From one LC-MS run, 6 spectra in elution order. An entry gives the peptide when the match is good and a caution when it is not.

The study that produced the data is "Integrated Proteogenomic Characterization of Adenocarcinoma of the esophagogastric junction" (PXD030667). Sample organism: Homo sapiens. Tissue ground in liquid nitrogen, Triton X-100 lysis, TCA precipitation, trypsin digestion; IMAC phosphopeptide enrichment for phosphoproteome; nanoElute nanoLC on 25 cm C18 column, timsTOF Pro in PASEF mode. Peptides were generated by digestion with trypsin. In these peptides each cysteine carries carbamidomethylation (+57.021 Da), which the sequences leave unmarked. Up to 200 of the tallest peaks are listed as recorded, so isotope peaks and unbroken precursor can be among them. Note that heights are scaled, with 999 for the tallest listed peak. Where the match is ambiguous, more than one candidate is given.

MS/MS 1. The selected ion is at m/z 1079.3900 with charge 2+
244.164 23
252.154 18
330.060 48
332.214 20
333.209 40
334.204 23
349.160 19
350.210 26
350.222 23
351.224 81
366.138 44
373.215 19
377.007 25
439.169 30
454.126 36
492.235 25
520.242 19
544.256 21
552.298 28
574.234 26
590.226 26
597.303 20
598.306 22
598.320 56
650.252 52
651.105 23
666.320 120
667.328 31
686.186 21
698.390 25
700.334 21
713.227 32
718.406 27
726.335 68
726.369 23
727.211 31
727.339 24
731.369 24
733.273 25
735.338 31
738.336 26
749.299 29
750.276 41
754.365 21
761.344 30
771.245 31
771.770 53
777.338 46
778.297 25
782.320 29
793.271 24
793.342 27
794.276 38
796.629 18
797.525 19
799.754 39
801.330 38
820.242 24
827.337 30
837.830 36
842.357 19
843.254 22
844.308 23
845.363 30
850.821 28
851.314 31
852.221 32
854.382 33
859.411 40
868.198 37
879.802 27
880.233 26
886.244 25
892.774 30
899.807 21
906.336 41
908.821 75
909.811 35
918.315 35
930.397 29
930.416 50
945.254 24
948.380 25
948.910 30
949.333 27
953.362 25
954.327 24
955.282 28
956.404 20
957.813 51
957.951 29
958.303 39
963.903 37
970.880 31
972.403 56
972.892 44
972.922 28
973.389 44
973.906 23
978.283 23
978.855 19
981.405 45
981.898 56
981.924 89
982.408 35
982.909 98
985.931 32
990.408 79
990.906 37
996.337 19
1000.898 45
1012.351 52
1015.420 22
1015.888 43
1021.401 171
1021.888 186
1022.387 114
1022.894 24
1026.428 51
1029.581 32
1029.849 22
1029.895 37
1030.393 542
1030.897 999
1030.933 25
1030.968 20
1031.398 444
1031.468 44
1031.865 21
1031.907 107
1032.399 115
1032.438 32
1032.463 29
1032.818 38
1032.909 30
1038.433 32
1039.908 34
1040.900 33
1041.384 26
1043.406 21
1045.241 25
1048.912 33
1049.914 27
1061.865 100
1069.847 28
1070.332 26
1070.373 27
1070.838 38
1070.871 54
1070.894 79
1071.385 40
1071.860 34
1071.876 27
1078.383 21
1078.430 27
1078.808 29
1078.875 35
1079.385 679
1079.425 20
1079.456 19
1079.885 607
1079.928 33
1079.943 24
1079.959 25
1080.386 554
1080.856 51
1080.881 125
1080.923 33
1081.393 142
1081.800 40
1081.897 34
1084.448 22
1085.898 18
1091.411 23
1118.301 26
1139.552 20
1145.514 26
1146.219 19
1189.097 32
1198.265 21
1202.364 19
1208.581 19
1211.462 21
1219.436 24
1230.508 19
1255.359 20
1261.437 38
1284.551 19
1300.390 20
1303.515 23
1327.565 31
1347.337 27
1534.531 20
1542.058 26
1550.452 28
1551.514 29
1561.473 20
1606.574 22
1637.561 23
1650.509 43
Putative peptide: HIVSNDS[Phospho]SDS[Phospho]DDESHEPK
Estimated confidence: outside chance, 20%
Other candidates: HIVSNDSS[Phospho]DS[Phospho]DDESHEPK [outside chance, 20%]; HIVSNDS[Phospho]S[Phospho]DSDDESHEPK [outside chance, 15%]
Positional isomers that this scan does not fully resolve.
Precursor neutral mass: 2156.765 Da
Labelled peaks (best match):
244.164,y_2
373.215,y_3
597.303,y_5
726.335,y_6
956.404,y_8
954.327,y_16^2
350.222,b_3
666.320,b_6
1202.364,b_10
1561.473,b_13
957.813,b_16^2
332.214,b_3-18
735.338,b_7-98
1219.436,b_11-98
1300.390,b_11-17
844.308,b_15-98^2
908.821,b_16-98^2
1030.393,p-98^2
1070.373,p-18^2
1070.871,p-17^2
1079.385,p^2
667.328,b_6 iso1
727.339,y_6 iso1
1030.897,p-98^2 iso1
1031.398,p-98^2 iso2
1031.907,p-98^2 iso3
1079.885,p^2 iso1

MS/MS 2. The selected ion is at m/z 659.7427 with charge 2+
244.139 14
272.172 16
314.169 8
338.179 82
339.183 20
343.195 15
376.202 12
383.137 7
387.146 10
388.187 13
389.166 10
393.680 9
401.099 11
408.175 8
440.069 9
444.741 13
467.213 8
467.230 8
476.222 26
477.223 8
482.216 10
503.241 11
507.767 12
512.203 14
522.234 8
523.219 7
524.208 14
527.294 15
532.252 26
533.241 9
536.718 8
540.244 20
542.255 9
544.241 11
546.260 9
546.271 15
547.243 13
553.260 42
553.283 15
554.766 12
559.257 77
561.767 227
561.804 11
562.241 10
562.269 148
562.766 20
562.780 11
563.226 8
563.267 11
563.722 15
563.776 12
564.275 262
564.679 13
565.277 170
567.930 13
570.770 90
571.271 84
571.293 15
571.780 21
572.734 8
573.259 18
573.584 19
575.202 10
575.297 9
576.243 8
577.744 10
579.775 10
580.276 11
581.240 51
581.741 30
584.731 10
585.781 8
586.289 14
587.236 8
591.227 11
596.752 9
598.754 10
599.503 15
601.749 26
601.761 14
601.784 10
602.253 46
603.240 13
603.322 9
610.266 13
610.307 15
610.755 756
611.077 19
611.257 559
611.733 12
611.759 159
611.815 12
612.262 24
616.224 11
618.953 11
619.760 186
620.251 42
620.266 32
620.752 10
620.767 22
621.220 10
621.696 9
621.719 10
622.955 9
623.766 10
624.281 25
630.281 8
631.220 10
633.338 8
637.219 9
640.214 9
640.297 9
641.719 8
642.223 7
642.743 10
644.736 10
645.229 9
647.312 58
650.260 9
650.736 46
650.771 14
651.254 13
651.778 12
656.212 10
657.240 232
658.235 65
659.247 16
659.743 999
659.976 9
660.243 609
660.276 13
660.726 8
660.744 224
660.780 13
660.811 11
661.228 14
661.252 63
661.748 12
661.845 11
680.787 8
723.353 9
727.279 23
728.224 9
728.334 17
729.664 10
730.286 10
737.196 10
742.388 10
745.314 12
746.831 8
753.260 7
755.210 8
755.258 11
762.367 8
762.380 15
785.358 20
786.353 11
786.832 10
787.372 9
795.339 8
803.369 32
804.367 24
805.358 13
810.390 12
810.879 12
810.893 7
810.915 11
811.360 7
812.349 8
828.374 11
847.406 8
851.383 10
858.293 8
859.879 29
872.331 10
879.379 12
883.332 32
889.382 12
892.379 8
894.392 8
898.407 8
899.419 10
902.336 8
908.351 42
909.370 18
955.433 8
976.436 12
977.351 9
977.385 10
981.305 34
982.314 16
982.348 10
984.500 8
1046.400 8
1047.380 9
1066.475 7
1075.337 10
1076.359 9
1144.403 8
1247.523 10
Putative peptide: SRS[Phospho]YT[Phospho]PEYR
Estimated confidence: probable, 95%
Elemental formula: C50H77N15O23P2
Theoretical neutral mass: 1317.4792 Da
Intensity explained: 60%
Precursor neutral mass: 1317.471 Da
Stretches of unproven order: Y4-T5, Y8-R9
Labelled peaks:
338.179,y_2
467.230,y_3
564.275,y_4
908.351,y_6
1075.337,y_7
616.224,y_8^2
244.139,b_2
755.210,b_5
981.305,b_7
546.271,y_4-18
547.243,y_4-17
647.312,y_5-98
727.279,y_5-18
977.385,y_7-98
476.222,b_4-98
657.240,b_5-98
737.196,b_5-18
883.332,b_7-98
1046.400,b_8-98
383.137,a_3
610.755,p-98^2
650.736,p-18^2
659.743,p^2
339.183,y_2 iso1
477.223,b_4-98 iso1
565.277,y_4 iso1
611.257,p-98^2 iso1
611.759,p-98^2 iso2
612.262,p-98^2 iso3
660.243,p^2 iso1
660.744,p^2 iso2
982.314,b_7 iso1

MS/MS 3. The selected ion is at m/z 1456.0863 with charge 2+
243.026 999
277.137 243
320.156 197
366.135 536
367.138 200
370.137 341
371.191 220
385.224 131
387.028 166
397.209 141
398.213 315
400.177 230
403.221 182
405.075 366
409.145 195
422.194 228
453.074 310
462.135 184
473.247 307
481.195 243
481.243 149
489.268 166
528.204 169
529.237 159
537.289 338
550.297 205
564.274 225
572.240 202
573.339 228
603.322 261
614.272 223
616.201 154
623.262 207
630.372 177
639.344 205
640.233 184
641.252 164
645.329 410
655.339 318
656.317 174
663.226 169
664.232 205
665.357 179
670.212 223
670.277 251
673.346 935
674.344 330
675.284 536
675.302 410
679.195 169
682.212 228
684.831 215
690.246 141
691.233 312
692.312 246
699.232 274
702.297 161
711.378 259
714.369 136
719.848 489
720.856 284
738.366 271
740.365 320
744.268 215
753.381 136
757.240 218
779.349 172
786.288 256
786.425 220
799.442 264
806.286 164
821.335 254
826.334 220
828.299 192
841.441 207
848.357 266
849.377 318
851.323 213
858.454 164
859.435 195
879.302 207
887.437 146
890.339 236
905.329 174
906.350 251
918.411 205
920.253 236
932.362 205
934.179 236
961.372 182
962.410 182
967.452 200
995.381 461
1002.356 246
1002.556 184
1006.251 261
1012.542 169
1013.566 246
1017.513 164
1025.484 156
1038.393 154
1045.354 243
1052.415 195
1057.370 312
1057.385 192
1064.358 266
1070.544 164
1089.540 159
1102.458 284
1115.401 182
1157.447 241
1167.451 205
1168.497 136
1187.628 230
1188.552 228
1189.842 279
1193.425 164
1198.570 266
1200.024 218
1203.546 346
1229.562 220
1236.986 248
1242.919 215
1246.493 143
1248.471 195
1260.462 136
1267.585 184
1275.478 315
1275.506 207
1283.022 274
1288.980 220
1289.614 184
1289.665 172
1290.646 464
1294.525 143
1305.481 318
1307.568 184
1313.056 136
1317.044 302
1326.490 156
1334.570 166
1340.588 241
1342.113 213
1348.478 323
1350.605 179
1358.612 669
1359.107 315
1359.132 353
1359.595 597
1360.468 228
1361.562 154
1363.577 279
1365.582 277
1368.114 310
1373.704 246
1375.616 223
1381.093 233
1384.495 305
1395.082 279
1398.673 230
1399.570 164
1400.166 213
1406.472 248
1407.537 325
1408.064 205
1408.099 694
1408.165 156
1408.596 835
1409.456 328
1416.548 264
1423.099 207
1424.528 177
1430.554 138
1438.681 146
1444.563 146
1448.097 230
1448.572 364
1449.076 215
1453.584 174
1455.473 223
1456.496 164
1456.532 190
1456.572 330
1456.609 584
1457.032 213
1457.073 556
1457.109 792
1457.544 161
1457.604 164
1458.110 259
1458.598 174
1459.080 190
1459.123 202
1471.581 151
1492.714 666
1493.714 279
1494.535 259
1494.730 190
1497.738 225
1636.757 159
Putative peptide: S[Phospho]SQGTESGKDSEQENGLGSLS[Phospho]PSDLNK
Estimated confidence: outside chance, 30%
Other candidates: S[Phospho]SQGTESGKDS[Phospho]EQENGLGSLSPSDLNK [outside chance, 20%]
Positional isomers that this scan does not fully resolve.
Precursor neutral mass: 2910.158 Da
Labelled peaks (best match):
489.268,y_4
673.346,y_6
1267.585,y_12
670.212,b_6
757.240,b_7
1057.370,b_10
851.323,b_16^2
655.339,y_6-18
656.317,y_6-17
1363.577,y_26-18^2
572.240,b_6-98
1384.495,b_13-17
1260.462,b_24-18^2
1317.044,b_25-18^2
674.344,y_6 iso1

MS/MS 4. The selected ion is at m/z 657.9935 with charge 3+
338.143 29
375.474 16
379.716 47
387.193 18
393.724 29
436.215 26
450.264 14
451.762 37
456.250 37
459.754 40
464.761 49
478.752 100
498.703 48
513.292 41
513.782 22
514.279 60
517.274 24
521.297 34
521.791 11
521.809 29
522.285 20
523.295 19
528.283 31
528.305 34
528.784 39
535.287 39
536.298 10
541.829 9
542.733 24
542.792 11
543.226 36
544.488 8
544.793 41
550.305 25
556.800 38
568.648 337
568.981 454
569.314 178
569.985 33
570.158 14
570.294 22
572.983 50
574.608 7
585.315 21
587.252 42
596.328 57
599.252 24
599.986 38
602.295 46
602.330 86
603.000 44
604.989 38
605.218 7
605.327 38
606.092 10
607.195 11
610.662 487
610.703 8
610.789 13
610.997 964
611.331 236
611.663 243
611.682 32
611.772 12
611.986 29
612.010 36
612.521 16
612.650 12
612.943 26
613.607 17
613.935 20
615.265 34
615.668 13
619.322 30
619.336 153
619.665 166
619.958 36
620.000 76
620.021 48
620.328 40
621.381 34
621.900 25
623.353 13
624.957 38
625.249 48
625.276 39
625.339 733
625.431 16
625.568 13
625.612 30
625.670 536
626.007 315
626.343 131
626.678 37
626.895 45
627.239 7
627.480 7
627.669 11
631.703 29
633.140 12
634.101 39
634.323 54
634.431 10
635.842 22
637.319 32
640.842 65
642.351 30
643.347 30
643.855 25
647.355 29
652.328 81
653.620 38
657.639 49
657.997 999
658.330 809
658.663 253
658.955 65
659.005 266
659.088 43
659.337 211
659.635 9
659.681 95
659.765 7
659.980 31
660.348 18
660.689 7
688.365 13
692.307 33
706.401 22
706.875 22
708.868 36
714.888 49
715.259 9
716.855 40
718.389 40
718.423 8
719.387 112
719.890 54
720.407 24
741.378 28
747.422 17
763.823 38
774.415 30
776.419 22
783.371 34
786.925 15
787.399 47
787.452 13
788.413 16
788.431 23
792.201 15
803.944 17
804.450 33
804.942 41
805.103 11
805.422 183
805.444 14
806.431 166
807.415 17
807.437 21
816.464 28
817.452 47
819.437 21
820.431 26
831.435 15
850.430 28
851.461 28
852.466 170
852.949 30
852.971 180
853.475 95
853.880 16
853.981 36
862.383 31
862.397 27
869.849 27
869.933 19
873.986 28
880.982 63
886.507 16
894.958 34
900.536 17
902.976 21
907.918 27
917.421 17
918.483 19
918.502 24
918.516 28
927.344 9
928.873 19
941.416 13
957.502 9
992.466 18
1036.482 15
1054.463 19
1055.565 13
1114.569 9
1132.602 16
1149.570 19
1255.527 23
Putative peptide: ST[Phospho]PGLRPQHLSGLEMIR
Estimated confidence: uncertain, 45%
Other candidates: S[Phospho]TPGLRPQHLSGLEMIR [uncertain, 45%]
Positional isomers that this scan does not fully resolve.
Precursor neutral mass: 1970.959 Da
Labelled peaks (best match):
718.389,y_6
805.422,y_7
918.502,y_8
459.754,y_8^2
1055.565,y_9
528.283,y_9^2
640.842,y_11^2
803.944,y_14^2
536.298,y_14^3
852.466,y_15^2
568.648,y_15^3
692.307,b_6
917.421,b_8
338.143,b_6-17^2
819.437,b_8-98
478.752,b_9-98^2
625.339,p-98^3
657.997,p^3
528.784,y_9^2 iso1
568.981,y_15^3 iso1
569.314,y_15^3 iso2
658.330,p^3 iso1
658.663,p^3 iso2
806.431,y_7 iso1
807.437,y_7 iso2
852.971,y_15^2 iso1
853.475,y_15^2 iso2
853.981,y_15^2 iso3

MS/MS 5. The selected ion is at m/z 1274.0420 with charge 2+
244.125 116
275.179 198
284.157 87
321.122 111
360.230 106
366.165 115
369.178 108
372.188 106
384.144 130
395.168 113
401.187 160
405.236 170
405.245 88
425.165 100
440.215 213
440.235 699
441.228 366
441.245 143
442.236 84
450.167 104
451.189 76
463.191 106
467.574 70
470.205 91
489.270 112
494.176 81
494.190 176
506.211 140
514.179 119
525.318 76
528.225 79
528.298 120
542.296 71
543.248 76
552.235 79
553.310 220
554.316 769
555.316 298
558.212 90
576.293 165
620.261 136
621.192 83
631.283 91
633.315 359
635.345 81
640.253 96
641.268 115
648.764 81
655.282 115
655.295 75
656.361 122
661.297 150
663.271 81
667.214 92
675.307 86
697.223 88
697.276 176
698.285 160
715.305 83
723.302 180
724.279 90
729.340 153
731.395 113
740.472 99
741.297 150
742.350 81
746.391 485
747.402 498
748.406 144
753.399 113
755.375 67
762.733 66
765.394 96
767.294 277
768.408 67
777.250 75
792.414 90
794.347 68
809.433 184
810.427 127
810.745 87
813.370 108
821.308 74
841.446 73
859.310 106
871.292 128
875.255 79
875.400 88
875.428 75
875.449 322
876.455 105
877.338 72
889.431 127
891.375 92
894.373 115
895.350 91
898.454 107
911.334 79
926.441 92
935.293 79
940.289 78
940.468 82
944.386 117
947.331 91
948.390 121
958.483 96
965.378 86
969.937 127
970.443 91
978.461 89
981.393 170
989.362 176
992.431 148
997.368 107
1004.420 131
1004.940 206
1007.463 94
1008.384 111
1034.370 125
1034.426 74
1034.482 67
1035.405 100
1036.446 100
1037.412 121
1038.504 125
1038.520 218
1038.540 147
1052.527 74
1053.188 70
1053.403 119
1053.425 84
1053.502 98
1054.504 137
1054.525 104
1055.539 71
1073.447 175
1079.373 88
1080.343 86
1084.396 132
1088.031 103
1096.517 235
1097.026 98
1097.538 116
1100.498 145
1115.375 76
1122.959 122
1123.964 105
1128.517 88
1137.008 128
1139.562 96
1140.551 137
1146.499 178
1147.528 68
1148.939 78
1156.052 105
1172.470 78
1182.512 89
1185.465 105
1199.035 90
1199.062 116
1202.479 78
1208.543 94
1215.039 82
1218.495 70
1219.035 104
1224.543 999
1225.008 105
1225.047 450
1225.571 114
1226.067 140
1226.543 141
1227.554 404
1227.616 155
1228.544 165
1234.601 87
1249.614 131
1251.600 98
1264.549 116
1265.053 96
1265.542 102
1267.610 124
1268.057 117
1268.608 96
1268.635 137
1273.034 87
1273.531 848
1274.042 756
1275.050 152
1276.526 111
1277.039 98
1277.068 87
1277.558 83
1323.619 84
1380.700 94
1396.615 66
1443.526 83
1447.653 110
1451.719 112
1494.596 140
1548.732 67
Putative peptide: QEPSSQGSQS[Phospho]ALQTYELGSENVK
Estimated confidence: uncertain, 60%
Other candidates: QEPSSQGS[Phospho]QSALQTYELGSENVK [outside chance, 25%]
Positional isomers that this scan does not fully resolve.
Precursor neutral mass: 2546.069 Da
Labelled peaks (best match):
360.230,y_3
489.270,y_4
576.293,y_5
633.315,y_6
746.391,y_7
875.449,y_8
1038.504,y_9
1139.562,y_10
1267.610,y_11
1380.700,y_12
1451.719,y_13
1249.614,y_11-18
1096.517,y_21-98^2
1137.008,y_21-17^2
425.165,b_4-17
640.253,b_6-17
697.276,b_7-17
1079.373,b_10-17
1182.512,b_12-98
698.285,b_7-17 iso1
876.455,y_8 iso1
1097.026,y_21-98^2 iso1
1268.608,y_11 iso1

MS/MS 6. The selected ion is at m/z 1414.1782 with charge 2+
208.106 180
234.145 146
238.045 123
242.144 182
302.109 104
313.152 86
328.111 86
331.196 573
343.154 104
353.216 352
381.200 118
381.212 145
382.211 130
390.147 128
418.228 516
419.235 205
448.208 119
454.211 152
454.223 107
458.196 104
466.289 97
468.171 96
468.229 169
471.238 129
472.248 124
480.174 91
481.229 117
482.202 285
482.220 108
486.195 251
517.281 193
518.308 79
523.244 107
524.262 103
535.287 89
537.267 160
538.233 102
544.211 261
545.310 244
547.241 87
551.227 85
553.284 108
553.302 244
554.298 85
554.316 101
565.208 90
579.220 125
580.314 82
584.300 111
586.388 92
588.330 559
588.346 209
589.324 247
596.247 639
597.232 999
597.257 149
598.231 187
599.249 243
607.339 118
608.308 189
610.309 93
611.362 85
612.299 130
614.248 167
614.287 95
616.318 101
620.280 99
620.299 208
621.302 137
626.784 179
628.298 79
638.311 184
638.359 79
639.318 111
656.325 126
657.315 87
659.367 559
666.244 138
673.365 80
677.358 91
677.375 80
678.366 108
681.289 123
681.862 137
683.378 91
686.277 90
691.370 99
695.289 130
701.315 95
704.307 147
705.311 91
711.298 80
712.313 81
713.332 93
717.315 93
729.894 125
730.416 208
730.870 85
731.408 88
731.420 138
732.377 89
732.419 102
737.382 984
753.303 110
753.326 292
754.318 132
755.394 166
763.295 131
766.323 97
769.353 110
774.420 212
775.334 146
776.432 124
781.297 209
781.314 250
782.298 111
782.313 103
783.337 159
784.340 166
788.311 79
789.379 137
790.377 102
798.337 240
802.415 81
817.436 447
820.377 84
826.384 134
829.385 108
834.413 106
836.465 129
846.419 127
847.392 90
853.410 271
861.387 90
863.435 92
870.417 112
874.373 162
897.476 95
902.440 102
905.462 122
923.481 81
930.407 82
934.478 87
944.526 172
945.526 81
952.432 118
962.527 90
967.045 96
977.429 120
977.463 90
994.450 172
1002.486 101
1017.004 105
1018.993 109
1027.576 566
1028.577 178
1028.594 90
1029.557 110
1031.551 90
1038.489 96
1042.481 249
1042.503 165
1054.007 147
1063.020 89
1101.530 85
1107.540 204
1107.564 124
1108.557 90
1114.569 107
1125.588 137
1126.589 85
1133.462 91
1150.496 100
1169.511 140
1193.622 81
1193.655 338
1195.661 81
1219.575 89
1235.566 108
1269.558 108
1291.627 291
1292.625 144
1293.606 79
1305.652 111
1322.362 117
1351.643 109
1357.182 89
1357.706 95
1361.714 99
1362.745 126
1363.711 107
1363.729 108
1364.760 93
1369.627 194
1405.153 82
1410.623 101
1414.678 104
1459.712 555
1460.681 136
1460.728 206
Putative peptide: QPSWDPSPVSSTVPAPS[Phospho]PLSAAAVSPSK
Estimated confidence: probable, 90%
Elemental formula: C122H192N31O44P
Theoretical neutral mass: 2826.3477 Da
Intensity explained: 32%
Precursor neutral mass: 2826.342 Da
Stretches of unproven order: Q1-S3, W4-D5, P8-V9, S10-T12, P14-A15, P16-S17, P18-L19, A23-V24, S27-K28
Labelled peaks:
234.145,y_2
331.196,y_3
418.228,y_4
588.330,y_6
659.367,y_7
730.416,y_8
817.436,y_9
1027.576,y_11
1291.627,y_13
1459.712,y_15
1107.564,y_23^2
313.152,b_3
614.248,b_5
711.298,b_6
798.337,b_7
994.450,b_9
1269.558,b_12
1193.655,y_13-98
1361.714,y_15-98
208.106,b_2-18
482.202,b_4-17
596.247,b_5-18
597.232,b_5-17
781.314,b_7-17
977.429,b_9-17
1150.496,b_11-18
1405.153,p-18^2
381.212,int(PSPV)
486.195,int(PSWD)
419.235,y_4 iso1
598.231,b_5-17 iso1
731.420,y_8 iso1
732.419,y_8 iso2
782.313,b_7-17 iso1
1028.577,y_11 iso1
1292.625,y_13 iso1